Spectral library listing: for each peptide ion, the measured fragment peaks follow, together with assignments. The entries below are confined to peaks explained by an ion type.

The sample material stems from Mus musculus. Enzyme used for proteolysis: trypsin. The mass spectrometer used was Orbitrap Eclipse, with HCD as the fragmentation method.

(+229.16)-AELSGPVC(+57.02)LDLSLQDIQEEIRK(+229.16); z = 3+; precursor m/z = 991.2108
133.043 / 12 immonium C(cam)
201.123 / 9 int(LS)
230.170 / 100 tag ion
246.127 / 9 int(C(+57.02)L-CO)
273.212 / 15 a1
274.122 / 7 int(C(+57.02)L)
301.207 / 21 b1
376.276 / 32 y1
389.149 / 26 int(C(+57.02)LD)
402.255 / 15 a2
430.250 / 56 b2
515.342 / 10 a3
543.334 / 28 b3
572.848 / 18 y7(2+)
630.365 / 29 b4
645.461 / 10 y3
669.377 / 10 b5-H2O
687.387 / 57 b5
784.439 / 8 b6
850.990 / 8 y12(2+)
855.513 / 17 a7
883.508 / 36 b7
1031.604 / 8 y6
1043.538 / 13 b8
1144.688 / 19 y7
1259.713 / 12 y8
1271.649 / 18 b10
1387.772 / 12 y9
1500.855 / 8 y10
1587.886 / 9 y11
Confidence: confident

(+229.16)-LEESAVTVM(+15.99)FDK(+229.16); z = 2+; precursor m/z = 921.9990
120.081 / 4 immonium F
230.170 / 100 tag ion
315.259 / 14 a1
343.254 / 18 b1
376.276 / 41 y1
444.302 / 8 a2
472.296 / 21 b2
491.302 / 6 y2
573.344 / 8 a3
601.339 / 21 b3
638.371 / 7 y3
660.376 / 7 a4
670.360 / 4 b4-H2O
688.371 / 26 b4
721.407 / 12 y4-CH4SO
731.413 / 13 a5
741.398 / 5 b5-H2O
759.408 / 31 b5
820.476 / 5 y5-CH4SO
830.481 / 6 a6
858.476 / 22 b6
889.999 / 8 precursor-CH4SO(2+)
941.513 / 10 b7-H2O
959.523 / 13 b7
1030.596 / 5 a8
1040.581 / 5 b8-H2O
1058.591 / 4 b8
1141.629 / 3 b9-CH4SO
Confidence: confident

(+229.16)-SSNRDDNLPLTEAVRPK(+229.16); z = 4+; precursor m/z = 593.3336
183.149 / 18 int(LP-CO)
211.144 / 12 int(LP)
230.170 / 62 tag ion
317.202 / 12 b1
376.276 / 28 y1
395.206 / 19 b5(2+)
400.271 / 25 y5(2+)
404.234 / 9 b2
452.720 / 70 b6(2+)
473.328 / 100 y2
509.741 / 41 b7(2+)
515.316 / 13 y7(2+)
518.277 / 10 b3
566.283 / 36 b8(2+)
571.858 / 14 y8(2+)
612.403 / 22 y3-NH3
614.810 / 17 b9(2+)
620.385 / 62 y9(2+)
657.353 / 15 b4-NH3
671.352 / 20 b10(2+)
712.870 / 13 b11-H2O(2+)
721.876 / 9 b11(2+)
772.383 / 9 b5-NH3
786.396 / 18 b12(2+)
887.405 / 23 b6-NH3
1001.447 / 20 b7-NH3
1029.624 / 11 y7
1103.563 / 10 a8
1131.556 / 9 b8
1239.760 / 20 y9
Confidence: confident

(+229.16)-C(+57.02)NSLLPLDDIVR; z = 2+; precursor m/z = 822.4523
158.092 / 10 y1-NH3
175.119 / 65 y1
183.149 / 16 int(LP-CO)
211.144 / 10 int(LP)
230.170 / 64 tag ion
257.161 / 18 y2-NH3
274.187 / 11 y2
326.171 / 20 int(PLD)
344.145 / 9 int(LDD)
362.206 / 24 a1
387.271 / 81 y3
390.201 / 29 b1
441.198 / 59 int(PLDD)
476.249 / 9 a2
502.298 / 86 y4
504.244 / 24 b2
554.282 / 18 int(PLDDI)
563.281 / 26 a3
573.265 / 9 b3-H2O
591.276 / 65 b3
676.365 / 35 a4
686.349 / 11 b4-H2O
704.360 / 96 b4
789.450 / 16 a5
810.436 / 10 y7-NH3
817.444 / 100 b5
827.462 / 48 y7
940.546 / 19 y8
1053.630 / 12 y9
1140.661 / 17 y10
1142.608 / 12 b8
1254.704 / 21 y11
1257.634 / 33 b9
Confidence: confident

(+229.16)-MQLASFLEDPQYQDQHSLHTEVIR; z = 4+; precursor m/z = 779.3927
110.071 / 38 immonium H
120.081 / 91 immonium F
136.076 / 18 immonium Y
175.119 / 65 y1
226.119 / 48 int(PQ)
230.170 / 91 tag ion
361.211 / 33 b1
489.270 / 100 b2
574.359 / 18 a3
602.354 / 67 b3
617.362 / 28 y5
673.390 / 72 b4
742.412 / 74 b5-H2O
754.421 / 37 y6
760.423 / 83 b5
867.505 / 23 y7
879.496 / 19 a6
889.481 / 24 b6-H2O
907.491 / 34 b6
954.537 / 48 y8
1091.596 / 31 y9
1219.654 / 18 y10
1334.681 / 17 y11
Confidence: confident